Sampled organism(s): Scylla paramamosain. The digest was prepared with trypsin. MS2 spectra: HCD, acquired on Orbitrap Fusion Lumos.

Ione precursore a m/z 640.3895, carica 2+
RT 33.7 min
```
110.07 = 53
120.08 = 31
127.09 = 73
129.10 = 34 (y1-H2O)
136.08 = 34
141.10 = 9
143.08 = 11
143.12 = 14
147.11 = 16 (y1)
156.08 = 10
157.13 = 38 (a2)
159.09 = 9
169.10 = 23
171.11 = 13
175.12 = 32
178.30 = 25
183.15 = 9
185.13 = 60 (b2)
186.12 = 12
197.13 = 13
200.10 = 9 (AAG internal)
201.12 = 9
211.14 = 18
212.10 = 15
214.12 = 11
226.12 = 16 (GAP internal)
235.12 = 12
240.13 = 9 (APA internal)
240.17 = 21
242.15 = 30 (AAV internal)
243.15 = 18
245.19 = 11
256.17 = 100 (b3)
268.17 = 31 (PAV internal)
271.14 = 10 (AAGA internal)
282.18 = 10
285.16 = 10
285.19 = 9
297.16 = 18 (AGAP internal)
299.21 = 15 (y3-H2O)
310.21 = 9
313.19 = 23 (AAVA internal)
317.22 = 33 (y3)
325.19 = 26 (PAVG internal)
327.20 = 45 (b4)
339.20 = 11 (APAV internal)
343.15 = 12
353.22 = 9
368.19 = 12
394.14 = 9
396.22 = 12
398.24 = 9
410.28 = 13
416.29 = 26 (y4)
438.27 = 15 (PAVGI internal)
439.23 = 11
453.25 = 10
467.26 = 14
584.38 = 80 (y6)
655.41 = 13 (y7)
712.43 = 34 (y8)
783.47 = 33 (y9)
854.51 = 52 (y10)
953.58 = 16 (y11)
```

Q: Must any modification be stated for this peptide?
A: No.

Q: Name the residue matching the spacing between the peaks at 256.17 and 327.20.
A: A gap of 71.03 fits alanine (A), residue mass 71.04.

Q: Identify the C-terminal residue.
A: Lysine, symbol K.

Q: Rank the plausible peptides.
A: {"ALAAVAAGAPAVGIK": "99%"}

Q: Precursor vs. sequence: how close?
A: We calculate m/z 640.3903, so the error is -1.2 ppm.

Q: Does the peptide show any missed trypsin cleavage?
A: No, none.